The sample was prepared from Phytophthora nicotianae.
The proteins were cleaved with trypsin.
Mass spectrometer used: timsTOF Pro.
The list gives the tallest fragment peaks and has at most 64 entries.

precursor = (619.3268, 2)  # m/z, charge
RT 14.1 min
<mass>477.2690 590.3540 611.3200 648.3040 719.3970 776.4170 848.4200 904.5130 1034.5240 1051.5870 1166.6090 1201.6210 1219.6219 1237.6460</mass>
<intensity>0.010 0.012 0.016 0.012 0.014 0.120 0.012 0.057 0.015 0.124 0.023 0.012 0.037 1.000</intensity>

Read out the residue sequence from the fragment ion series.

Precursor record: m/z 619.3268 | charge 2+ | neutral mass 1236.639 Da.

y ladder from the C-terminus, baseline water + proton = 19.018:
y 477.2690: +458.2512 = a stretch of undetermined residues
y 590.3540: +113.0850 = L/I
y 719.3970: +129.0430 = E
y 776.4170: +57.0200 = G
y 904.5130: +128.0960 = K
y 1051.5870: +147.0740 = F
y 1166.6090: +115.0220 = D
Taking the last y ion from MH+ leaves 71.04 = A

In the b series, reading runs from the N-terminus and begins at a proton (1.007):
b 648.3040: +647.2967 = a stretch of undetermined residues
b 848.4200: +200.1160 = a gap (could be L/I + S, or T + V, in either order)
b 1034.5240: +186.1040 = a gap (could be S + V, in either order)
From: last b ion; to: whole peptide (MH+ - H2O); difference: 185.11 = a gap (could be G + K, in either order)

Between the cleavages of b 848.4200 and y 477.2690, by the precursor mass: 87.04 = S

So far the sequence reads ADFKGELS[186.1040][185.11], with masses in place of the unread parts. Each L may be isoleucine.

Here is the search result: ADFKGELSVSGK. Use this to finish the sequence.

The gap of 186.1040 is VS, calculated 186.100.
The gap of 185.11 is GK, calculated 185.116.
Total: 1236.635 Da calculated, 1236.639 Da from the precursor.

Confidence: high
Peak annotations: 477.27: y5; 590.35: y6; 648.30: b6; 719.40: y7; 776.42: y8; 848.42: b8; 904.51: y9; 1034.52: b10; 1051.59: y10; 1166.61: y11; 1237.65: precursor